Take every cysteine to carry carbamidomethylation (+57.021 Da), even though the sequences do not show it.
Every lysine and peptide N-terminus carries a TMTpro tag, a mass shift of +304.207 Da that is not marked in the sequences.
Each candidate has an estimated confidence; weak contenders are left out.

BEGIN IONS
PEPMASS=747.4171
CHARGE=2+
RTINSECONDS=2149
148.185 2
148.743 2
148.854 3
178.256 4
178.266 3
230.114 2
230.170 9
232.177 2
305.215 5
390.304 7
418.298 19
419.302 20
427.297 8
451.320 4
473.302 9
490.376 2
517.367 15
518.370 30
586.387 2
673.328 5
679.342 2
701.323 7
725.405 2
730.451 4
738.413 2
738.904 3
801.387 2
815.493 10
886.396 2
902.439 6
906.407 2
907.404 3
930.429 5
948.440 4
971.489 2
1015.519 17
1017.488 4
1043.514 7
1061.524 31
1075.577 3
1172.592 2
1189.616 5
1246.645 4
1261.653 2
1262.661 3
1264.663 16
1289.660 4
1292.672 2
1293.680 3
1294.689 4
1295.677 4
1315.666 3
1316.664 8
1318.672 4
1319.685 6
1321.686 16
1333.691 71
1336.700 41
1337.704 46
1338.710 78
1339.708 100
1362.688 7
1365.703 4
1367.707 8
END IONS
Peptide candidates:
1. NMEQTIK, carrying a sodium ion in place of a proton (+21.982 Da) at an undetermined site | 35%
Labelled peaks: {"a6": 1015.519, "b3": 701.323, "b6": 1043.514, "a5": 902.439, "a3": 673.328, "cleaved tag": 305.215, "b5": 930.429, "y1": 451.320, "precursor-NH3++": 738.904, "y6": 1075.577, "precursor-H2O++": 738.413}

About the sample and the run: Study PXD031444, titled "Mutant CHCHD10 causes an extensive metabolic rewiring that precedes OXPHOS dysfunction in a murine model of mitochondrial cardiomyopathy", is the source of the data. Origin (species): Mus musculus. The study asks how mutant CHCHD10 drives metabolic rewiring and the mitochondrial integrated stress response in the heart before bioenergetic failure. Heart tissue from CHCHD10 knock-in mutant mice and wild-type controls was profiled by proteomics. Sample conditions: material: heart. Digestion of the proteins employed trypsin. Fragmentation by HCD; spectra measured on Orbitrap Fusion Lumos.